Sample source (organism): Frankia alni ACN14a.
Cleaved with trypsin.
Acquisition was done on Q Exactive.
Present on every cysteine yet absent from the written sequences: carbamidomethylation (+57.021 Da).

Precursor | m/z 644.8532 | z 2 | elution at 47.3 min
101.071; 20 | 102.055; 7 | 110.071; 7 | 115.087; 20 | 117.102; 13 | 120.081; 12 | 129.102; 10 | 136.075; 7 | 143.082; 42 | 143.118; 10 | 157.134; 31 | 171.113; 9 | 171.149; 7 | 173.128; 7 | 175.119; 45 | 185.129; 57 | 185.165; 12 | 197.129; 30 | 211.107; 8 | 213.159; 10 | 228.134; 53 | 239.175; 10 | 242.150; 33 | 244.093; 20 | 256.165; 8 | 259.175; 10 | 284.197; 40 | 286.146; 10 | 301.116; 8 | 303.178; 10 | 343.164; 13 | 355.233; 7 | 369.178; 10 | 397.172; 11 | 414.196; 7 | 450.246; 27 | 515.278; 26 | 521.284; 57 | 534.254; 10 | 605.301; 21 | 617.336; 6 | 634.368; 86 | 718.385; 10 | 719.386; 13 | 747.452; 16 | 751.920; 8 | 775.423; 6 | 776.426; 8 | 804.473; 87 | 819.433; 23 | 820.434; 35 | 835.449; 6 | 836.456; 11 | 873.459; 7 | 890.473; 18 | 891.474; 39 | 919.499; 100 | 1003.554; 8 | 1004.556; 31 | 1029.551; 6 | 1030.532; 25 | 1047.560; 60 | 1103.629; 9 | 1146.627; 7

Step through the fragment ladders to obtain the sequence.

Neutral precursor mass: 1287.692 Da, from m/z 644.8532 at charge 2+.

In the y series, reading runs from the C-terminus and begins at water plus a proton (19.018):
y1 175.119: +156.101 = R
y2 303.178: +128.059 = Q
y3 450.246: +147.068 = F
y4 521.284: +71.038 = A
y5 634.368: +113.084 = L/I
y6 747.452: +113.084 = L/I
y7 804.473: +57.021 = G
y8 919.499: +115.026 = D
y9 1047.560: +128.061 = Q
y10 1146.627: +99.067 = V
The last y ion falls 142.07 short of MH+, which corresponds to a mass that would fit A + A

b series, read from the N-terminus, starting from a proton (1.007):
b2 143.082: +142.075 = a mass that would fit A + A
b3 242.150: +99.068 = V

The steps fix [142.075 Da]VQDGLLAFQR, where a mass stands for residues that they leave open. L is written for L/I.

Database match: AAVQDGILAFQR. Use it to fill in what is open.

- AA: calculated 142.074, observed 142.075
Calculated mass 1287.694 Da; observed 1287.692 Da.

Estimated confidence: very strong
Assigned peaks:
101.071,Imm-Q
115.087,a2
120.081,Imm-F
143.082,b2
143.118,internal-AV-CO
171.113,internal-AV
175.119,y1
228.134,internal-VQ
242.150,b3
244.093,internal-QD
301.116,internal-QDG
303.178,y2
343.164,internal-VQD
355.233,internal-GILA
414.196,internal-AVQD
450.246,y3
515.278,y9-H2O(2+)
521.284,y4
617.336,y5-NH3
634.368,y5
747.452,y6
804.473,y7
919.499,y8
1029.551,y9-H2O
1030.532,y9-NH3
1047.560,y9
1146.627,y10
Likely co-fragmented peptide: ALVLATLANGTSR, charge 2, m/z 643.88; its peaks: b2 185.129, b3 284.197, y6 605.301, y7 718.385, y8 819.433, y9 890.473, y10 1003.554